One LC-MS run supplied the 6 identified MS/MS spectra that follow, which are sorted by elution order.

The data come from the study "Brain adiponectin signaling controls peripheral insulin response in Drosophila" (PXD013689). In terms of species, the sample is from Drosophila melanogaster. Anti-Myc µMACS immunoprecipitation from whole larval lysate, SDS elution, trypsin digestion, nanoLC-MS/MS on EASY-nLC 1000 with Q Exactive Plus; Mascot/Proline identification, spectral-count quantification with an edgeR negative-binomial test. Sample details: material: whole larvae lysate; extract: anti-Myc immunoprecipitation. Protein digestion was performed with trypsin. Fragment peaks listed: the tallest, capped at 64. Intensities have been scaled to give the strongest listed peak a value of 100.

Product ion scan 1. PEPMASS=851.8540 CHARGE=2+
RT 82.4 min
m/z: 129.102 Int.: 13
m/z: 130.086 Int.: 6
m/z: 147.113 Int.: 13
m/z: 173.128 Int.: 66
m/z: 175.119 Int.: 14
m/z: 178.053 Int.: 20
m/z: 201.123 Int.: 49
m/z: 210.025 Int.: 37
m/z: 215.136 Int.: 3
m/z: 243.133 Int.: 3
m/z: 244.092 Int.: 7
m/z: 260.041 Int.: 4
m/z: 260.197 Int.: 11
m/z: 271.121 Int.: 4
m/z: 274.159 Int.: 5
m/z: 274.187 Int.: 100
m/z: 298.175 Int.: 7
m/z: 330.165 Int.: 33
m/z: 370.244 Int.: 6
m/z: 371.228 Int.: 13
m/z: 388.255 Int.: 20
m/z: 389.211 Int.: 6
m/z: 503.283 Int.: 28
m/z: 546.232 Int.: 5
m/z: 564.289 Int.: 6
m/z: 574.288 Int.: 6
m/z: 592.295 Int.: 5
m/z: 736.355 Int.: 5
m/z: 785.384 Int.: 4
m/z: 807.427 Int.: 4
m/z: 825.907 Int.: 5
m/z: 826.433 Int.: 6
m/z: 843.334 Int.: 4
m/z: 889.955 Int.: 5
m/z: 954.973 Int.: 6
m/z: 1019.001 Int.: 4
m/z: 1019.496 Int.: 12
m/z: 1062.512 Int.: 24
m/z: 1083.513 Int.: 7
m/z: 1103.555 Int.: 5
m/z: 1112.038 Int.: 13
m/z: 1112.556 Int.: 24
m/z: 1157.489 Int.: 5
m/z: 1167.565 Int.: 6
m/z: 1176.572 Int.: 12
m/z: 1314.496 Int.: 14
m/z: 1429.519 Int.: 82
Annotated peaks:
175.12	y1 +R
274.19	y2 +V
389.21	y3 +D
546.23	b4
1314.50	b11
1429.52	b12 +D
271.12	b2-NH3
843.33	p-NH3 2+
Assignment: MREEGFMC[+57.0215]GTDDVR - 0.90

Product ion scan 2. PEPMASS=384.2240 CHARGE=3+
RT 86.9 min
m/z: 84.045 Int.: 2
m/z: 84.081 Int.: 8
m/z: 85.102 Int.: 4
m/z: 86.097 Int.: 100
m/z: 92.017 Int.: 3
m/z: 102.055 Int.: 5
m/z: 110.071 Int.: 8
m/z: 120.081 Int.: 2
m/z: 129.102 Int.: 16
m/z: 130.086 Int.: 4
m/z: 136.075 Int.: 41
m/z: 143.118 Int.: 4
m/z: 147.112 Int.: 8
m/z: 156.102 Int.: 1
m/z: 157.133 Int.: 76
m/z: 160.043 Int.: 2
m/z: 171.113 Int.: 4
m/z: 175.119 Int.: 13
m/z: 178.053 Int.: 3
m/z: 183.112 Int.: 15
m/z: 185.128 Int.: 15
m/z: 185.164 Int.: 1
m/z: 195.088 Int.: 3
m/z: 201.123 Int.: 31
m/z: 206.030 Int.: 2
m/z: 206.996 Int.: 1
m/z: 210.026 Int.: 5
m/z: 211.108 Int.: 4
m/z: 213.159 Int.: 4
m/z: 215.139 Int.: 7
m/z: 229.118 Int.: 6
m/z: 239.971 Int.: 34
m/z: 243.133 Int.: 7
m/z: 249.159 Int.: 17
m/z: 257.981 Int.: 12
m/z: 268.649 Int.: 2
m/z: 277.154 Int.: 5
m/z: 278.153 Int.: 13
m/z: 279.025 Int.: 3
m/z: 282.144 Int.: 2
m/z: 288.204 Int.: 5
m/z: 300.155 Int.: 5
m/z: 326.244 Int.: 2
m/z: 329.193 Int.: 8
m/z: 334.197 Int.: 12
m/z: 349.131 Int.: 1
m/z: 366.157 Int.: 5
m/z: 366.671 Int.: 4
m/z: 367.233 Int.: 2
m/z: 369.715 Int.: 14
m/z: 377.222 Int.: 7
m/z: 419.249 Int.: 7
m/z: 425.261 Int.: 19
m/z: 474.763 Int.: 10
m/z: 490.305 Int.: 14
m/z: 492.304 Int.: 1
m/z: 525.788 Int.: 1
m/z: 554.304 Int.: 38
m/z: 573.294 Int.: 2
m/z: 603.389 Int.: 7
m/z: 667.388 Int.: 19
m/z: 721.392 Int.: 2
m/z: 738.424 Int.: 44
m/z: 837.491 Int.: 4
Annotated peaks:
175.12	y1 +R
288.20	y2 +I
425.26	y3 +H
554.30	y4 +E
667.39	y5 +I
334.20	y5 2+
738.42	y6 +A
369.72	y6 2+
837.49	y7 +V
419.25	y7 2+
185.13	b2 +AL
268.65	y4-H2O 2+
721.39	y6-NH3
474.76	y8-H2O 2+
157.13	a2
143.12	VA-CO internal
171.11	VA internal
201.12	EV-CO internal
211.11	EV-H2O internal
215.14	LE-CO internal
229.12	EV internal
243.13	LE internal
282.14	EVA-H2O internal
300.16	EVA internal
84.05	immonium E-H2O
86.10	immonium L/I
102.06	immonium E
110.07	immonium H
Assignment: ALEVAIEHIR - 0.99

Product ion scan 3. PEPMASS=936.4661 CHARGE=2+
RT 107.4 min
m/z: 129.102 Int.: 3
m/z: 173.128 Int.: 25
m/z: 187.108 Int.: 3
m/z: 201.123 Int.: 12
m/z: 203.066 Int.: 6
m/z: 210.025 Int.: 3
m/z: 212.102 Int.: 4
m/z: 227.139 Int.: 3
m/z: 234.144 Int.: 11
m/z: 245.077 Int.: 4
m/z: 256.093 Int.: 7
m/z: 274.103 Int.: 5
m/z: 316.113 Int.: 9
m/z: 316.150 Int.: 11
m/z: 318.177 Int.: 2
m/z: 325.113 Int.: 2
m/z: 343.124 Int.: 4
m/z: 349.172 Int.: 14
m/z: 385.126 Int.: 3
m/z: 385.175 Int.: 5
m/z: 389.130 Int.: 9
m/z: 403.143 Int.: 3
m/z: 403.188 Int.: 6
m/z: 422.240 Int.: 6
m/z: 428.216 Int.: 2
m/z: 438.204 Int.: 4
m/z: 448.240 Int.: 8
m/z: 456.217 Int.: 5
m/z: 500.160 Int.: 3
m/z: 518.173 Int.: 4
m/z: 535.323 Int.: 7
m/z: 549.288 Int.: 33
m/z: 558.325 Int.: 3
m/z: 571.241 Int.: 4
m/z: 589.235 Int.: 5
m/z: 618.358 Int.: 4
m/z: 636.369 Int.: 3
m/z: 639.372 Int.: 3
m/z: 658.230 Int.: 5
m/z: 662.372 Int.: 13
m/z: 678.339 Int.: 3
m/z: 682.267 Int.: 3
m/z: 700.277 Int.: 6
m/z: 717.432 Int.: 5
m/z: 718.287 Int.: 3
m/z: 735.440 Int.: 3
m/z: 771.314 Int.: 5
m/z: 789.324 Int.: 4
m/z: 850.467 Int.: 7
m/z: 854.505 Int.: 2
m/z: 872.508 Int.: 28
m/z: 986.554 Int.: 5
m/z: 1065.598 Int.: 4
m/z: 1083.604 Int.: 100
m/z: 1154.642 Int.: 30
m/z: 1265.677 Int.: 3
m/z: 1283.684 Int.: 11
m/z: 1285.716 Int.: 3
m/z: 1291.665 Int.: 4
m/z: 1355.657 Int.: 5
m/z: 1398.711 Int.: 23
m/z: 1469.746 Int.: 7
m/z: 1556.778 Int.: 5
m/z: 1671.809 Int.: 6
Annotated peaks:
234.14	y2 +SK
349.17	y3 +D
448.24	y4 +V
549.29	y5 +T
662.37	y6 +L
872.51	y8 +PL
986.55	y9 +N
1083.60	y10 +P
1154.64	y11 +A
1283.68	y12 +E
1398.71	y13 +D
1469.75	y14 +A
1556.78	y15 +S
1671.81	y16 +D
201.12	b2 +SI
316.15	b3 +D
718.29	b7
789.32	b8 +A
129.10	y1-H2O
854.51	y8-H2O
1065.60	y10-H2O
1265.68	y12-H2O
385.18	b4-H2O
571.24	b6-H2O
700.28	b7-H2O
771.31	b8-H2O
173.13	a2
203.07	DS internal
212.10	PN internal
245.08	DE internal
256.09	DSA-H2O internal
274.10	DSA internal
316.11	ADE internal
389.13	DSAD internal
403.14	SADE internal
422.24	PNPL internal
535.32	PNPLL internal
636.37	PNPLLT internal
639.37	PLLTVD internal
Assignment: SIDSADEAPNPLLTVDSK - 0.99

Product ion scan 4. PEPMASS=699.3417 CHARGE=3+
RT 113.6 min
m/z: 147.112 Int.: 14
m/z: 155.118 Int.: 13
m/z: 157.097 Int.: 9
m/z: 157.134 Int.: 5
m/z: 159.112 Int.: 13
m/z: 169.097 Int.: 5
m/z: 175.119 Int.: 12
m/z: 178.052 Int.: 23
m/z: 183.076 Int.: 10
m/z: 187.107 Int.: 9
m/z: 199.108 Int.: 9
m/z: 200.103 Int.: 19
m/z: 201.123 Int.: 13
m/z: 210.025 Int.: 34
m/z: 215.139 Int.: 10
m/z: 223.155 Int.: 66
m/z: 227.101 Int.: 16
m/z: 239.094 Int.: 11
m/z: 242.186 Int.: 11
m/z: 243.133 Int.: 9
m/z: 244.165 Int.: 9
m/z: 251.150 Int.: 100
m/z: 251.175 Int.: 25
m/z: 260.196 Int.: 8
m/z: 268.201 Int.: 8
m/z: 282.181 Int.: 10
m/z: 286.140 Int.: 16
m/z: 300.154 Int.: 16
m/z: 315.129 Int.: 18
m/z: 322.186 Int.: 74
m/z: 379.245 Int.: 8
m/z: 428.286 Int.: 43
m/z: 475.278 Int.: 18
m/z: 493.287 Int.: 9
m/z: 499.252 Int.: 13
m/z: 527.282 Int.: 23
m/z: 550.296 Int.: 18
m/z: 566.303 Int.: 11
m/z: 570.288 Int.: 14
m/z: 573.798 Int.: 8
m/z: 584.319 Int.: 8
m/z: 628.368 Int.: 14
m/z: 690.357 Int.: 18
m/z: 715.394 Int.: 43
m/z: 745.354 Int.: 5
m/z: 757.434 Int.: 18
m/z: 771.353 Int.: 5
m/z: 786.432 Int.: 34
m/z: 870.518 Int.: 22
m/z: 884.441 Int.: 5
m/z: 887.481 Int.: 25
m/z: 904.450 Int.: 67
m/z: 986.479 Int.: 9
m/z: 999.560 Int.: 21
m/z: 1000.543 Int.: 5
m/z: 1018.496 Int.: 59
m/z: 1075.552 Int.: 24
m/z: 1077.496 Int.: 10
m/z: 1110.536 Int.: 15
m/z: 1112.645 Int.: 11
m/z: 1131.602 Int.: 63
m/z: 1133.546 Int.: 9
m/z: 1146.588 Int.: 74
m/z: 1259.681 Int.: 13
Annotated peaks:
147.11	y1 +K
260.20	y2 +I
428.29	y4 +PA
628.37	y6 +AE
715.39	y7 +S
786.43	y8 +A
887.48	y9 +T
1133.55	y11 +DM
200.10	b2 +AQ
315.13	b3 +D
499.25	b5 +LA
570.29	b6 +A
1077.50	b10
242.19	y2-H2O
183.08	b2-NH3
282.18	PAI internal
300.15	DLA internal
Assignment: AQDLAAQYTDMTASAEPAIK via the M+1 peak - 0.90

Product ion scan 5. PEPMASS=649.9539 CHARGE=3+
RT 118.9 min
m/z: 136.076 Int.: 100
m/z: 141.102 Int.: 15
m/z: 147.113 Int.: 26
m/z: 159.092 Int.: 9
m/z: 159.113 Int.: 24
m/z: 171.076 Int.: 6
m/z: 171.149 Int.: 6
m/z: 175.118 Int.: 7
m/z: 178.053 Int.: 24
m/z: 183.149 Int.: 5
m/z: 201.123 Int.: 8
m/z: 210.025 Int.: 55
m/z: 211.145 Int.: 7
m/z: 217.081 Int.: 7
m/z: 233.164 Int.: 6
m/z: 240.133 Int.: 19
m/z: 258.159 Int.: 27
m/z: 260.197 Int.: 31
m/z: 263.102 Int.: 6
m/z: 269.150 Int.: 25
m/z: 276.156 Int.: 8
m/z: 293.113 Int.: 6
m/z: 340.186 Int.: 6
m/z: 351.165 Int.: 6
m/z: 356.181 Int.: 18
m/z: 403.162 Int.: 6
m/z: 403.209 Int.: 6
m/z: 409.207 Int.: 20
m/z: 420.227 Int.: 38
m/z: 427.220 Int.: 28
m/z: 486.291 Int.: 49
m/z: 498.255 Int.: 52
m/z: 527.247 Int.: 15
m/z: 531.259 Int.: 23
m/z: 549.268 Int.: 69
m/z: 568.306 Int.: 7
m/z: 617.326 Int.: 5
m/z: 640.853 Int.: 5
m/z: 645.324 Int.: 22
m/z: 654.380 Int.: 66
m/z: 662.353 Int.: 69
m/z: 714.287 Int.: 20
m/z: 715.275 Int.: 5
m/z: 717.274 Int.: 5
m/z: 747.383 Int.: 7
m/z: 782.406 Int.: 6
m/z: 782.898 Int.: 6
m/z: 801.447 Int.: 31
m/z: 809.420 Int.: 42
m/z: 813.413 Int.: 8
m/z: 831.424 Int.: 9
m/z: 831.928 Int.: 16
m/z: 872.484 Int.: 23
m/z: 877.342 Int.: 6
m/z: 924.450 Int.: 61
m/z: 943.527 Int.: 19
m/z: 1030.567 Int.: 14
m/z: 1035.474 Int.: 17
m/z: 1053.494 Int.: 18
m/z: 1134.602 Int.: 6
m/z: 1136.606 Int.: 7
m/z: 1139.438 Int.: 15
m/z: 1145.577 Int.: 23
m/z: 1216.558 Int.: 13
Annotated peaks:
147.11	y1 +K
260.20	y2 +L
420.23	y3 +C[+57.0215]
549.27	y4 +E
662.35	y5 +I
809.42	y6 +F
924.45	y7 +D
1053.49	y8 +E
527.25	y8 2+
1216.56	y9 +Y
1139.44	b9
531.26	y4-H2O
645.32	y5-NH3
1035.47	y8-H2O
240.13	b2-H2O
714.29	b6-H2O
715.28	b6-NH3
877.34	b7-H2O
263.10	DF internal
293.11	YE internal
403.16	IEC[+57.0215] internal
136.08	immonium Y
Assignment: EKEQGC[+57.0215]YEDFIEC[+57.0215]LK - 0.99

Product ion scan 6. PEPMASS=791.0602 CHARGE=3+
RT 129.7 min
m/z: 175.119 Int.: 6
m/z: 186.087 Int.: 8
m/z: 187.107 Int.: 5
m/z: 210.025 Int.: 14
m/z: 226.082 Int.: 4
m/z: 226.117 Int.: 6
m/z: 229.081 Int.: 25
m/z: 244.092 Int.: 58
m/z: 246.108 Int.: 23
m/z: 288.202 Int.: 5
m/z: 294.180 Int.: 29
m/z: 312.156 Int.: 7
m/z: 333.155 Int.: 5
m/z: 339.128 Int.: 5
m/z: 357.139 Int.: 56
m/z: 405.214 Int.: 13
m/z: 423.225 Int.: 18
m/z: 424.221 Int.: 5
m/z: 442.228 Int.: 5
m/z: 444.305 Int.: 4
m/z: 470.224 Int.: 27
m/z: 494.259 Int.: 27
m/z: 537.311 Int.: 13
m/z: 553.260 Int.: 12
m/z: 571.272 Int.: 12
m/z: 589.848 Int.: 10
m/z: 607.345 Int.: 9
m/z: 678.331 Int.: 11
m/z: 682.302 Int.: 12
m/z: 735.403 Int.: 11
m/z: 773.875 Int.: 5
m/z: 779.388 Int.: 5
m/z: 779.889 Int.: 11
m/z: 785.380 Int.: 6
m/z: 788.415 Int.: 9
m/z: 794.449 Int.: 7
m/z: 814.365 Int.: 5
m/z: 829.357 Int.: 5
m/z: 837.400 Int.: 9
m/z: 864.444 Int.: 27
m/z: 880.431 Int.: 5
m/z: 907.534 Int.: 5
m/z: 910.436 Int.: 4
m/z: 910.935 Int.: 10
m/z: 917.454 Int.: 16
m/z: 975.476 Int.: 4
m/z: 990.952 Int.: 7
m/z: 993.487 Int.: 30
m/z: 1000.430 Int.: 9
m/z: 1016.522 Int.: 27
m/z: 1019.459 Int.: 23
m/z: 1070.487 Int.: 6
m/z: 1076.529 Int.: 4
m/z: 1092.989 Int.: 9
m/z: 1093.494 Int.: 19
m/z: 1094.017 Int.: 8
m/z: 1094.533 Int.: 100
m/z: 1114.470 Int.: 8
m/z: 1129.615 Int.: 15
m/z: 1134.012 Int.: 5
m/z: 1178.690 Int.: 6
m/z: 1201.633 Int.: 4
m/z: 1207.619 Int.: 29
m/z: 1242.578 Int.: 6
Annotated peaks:
175.12	y1 +R
288.20	y2 +L
788.42	y6
917.45	y7 +E
1016.52	y8 +V
1129.62	y9 +I
814.37	b7
1000.43	b9 +GE
1114.47	b10 +N
1242.58	b11 +K
678.33	b12 2+ +I
785.38	p-NH3 3+
Assignment: AEERAEQGENKIVELEEELR - 0.90